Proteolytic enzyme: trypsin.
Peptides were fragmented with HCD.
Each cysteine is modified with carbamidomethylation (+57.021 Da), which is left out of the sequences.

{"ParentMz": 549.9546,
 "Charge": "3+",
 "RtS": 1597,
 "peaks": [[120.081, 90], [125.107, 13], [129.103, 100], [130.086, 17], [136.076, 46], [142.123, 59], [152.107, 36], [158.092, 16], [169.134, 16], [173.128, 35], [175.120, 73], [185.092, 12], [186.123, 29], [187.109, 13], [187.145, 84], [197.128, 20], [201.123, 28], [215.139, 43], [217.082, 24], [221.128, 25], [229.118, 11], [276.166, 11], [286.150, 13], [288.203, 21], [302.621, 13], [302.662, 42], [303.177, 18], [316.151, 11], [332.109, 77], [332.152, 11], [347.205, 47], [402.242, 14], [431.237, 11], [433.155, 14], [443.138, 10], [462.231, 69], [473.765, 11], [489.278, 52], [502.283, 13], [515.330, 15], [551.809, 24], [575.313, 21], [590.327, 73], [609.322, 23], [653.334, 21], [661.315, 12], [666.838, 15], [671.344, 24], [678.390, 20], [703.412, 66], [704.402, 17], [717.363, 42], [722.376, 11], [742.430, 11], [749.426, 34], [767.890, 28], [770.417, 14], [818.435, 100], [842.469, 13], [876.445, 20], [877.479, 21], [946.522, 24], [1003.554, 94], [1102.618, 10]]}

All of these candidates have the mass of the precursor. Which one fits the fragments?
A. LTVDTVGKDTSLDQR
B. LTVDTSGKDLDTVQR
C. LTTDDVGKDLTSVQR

Best fit: C
Count the b and y ions that match: 5 for A, 6 for B and 18 for C.

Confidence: almost certain, 99%
Explained peaks: 175.120 (y1), 303.177 (y2), 402.242 (y3), 489.278 (y4), 590.327 (y5), 703.412 (y6), 818.435 (y7), 946.522 (y8), 473.765 (y8++), 1003.554 (y9), 502.283 (y9++), 1102.618 (y10), 551.809 (y10++), 609.322 (y11++), 666.838 (y12++), 717.363 (y13++), 767.890 (y14++), 215.139 (b2), 158.092 (y1-NH3), 286.150 (y2-NH3), 197.128 (b2-H2O), 187.145 (a2), 186.123 (int GK), 187.109 (int SV), 201.123 (int DL-CO), 217.082 (int TD), 229.118 (int DL), 332.109 (int TDD), 433.155 (int TTDD)